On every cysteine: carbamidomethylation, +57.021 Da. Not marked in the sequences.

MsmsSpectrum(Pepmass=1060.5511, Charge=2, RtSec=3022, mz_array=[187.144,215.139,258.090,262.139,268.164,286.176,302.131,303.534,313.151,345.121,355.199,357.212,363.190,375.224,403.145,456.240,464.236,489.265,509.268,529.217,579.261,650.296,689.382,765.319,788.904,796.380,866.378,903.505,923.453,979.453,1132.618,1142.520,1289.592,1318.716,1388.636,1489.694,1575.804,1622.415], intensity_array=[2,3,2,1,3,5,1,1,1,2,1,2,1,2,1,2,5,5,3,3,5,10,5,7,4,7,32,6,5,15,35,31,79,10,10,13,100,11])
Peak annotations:
262.139  y2 +DK
375.224  y3 +L
489.265  y4 +N
689.382  y6 +TV
903.505  y8 +TL
1132.618  y11 +AGT
1318.716  y13 +SV
1575.804  y15 +PC
215.139  b2 +TL
286.176  b3 +A
357.212  b4 +A
268.164  b3-H2O
187.144  a2
258.090  int PC
345.121  int SPC
Call: TLAATSPCSVAGTTLTVNLDK
Conf.: secure
Other contenders: nothing close
Modifications: only the fixed ones | Formula: C89H154N24O33S | Intensity explained: 43% | Cleavages seen: 11 of 20 | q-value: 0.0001 | Neutral mass: 2119.088 Da | Residues the ladder does not order: T1-L2, T5-S6, P7-C8, S9-V10, A11-T13, T14-L15, T16-V17, D20-K21

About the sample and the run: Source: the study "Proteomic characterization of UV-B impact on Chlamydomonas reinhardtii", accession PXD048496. Sample organism: Chlamydomonas reinhardtii. The sample: material: cells, membrane-enriched pellet; treatment: control (UV-B blocked); time: 16 h; medium: High Salt Medium. Protein cleavage by trypsin. MS/MS acquired on Q Exactive HF.